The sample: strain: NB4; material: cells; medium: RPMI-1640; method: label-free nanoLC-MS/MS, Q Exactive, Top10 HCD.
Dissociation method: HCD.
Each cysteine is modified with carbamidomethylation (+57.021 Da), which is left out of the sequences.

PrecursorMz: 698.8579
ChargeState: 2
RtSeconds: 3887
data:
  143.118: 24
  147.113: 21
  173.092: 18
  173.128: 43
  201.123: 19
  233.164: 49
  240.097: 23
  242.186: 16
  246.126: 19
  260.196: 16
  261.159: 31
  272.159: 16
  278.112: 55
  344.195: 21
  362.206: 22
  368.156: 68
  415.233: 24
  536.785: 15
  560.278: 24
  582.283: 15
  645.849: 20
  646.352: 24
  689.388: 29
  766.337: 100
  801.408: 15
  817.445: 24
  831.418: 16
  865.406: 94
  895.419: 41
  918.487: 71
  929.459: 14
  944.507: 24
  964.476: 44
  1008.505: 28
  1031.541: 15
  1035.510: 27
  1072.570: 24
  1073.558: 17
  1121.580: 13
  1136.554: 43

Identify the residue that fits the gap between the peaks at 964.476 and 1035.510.
Taking the difference yields 71.034, in agreement with alanine (A), residue mass 71.037.

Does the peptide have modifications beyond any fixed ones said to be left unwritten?
No, none.

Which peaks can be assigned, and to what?
* 147.113 = y(1)
* 766.337 = y(7)
* 865.406 = y(8)
* 964.476 = y(9)
* 1035.510 = y(10)
* 1136.554 = y(11)
* 261.159 = b(2)
* 362.206 = b(3)
* 344.195 = b(3)-H2O
* 415.233 = b(4)-H2O
* 233.164 = a(2)
* 173.092 = int. TA
* 272.159 = int. TAV

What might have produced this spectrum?
#1 FLTAVVGSTCDVK (confidence 99%)

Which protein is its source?
Ataxin-2-like protein (ATXN2L, Q8WWM7), residues 126 to 138.

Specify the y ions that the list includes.
y1, y7, y8, y9, y10 and y11.